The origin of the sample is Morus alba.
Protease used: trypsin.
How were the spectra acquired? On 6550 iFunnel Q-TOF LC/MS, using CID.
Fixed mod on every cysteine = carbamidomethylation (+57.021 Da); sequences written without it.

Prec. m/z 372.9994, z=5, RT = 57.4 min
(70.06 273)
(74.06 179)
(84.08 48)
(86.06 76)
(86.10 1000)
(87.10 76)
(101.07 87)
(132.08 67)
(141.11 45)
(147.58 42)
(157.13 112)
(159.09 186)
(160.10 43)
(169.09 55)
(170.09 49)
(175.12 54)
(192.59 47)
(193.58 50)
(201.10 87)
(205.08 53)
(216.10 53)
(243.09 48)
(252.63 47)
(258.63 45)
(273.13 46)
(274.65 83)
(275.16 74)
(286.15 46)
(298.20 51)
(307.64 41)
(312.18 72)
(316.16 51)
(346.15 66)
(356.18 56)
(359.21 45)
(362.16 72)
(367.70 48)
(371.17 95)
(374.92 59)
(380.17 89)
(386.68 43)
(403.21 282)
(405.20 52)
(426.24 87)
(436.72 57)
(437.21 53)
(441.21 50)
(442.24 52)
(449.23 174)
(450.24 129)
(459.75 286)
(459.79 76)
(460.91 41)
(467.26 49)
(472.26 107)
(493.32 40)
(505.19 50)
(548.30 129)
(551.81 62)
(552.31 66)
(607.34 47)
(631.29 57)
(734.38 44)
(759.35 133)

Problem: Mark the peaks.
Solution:
175.12 → y1 +R
312.18 → y2 +H
449.23 → y3 +H
548.30 → y4 +V
734.38 → y5 +W
367.70 → y5²⁺
403.21 → y6²⁺ +A
459.75 → y7²⁺ +L
472.26 → y12³⁺
346.15 → b3 +KGC
631.29 → b6 +TPS
759.35 → b7 +Q
380.17 → b7²⁺
436.72 → b8²⁺ +L
607.34 → y10-NH3²⁺
307.64 → b6-NH3²⁺
371.17 → b7-H2O²⁺
216.10 → int. SQ
442.24 → int. ALAW
70.06 → imm(P)
74.06 → imm(T)
86.10 → imm(L/I)
101.07 → imm(Q)
159.09 → imm(W)
87.10 → imm(L/I) isotope

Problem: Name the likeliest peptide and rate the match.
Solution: KGCTPSQLALAWVHHR, 99%

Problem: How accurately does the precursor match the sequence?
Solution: The m/z calculates to 372.9988, so the error is +1.6 ppm.